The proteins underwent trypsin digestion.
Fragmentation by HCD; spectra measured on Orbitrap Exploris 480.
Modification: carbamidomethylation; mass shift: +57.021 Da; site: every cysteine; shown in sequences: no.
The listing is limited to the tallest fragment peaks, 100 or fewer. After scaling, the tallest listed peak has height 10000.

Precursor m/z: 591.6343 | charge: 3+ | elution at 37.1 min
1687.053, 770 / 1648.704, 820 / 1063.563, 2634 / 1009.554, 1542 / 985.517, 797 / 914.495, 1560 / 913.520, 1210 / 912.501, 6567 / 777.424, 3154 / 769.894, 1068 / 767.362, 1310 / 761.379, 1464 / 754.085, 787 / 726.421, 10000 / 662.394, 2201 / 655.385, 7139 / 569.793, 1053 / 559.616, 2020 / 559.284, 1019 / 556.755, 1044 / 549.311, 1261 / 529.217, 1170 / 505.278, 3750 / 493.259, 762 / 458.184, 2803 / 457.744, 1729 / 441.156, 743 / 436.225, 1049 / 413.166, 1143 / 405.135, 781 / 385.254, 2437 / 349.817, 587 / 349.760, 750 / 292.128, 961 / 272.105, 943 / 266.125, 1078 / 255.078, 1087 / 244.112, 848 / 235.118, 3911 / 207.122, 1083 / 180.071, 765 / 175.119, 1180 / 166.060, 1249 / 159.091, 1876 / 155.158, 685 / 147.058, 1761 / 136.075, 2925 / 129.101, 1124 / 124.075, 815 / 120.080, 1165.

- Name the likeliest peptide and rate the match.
  PHQYVYAHDLLFNR [99%]

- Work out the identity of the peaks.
  120.08 Imm-F; 136.08 Imm-Y; 175.12 y1; 207.12 a2; 235.12 b2; 436.23 y3; 457.74 y7++; 493.26 y8++; 549.31 y4; 559.28 y13+++; 559.62 y13+++ isotope; 662.39 y5; 761.38 y12-NH3++; 769.89 y12++; 777.42 y6; 914.50 y7; 985.52 y8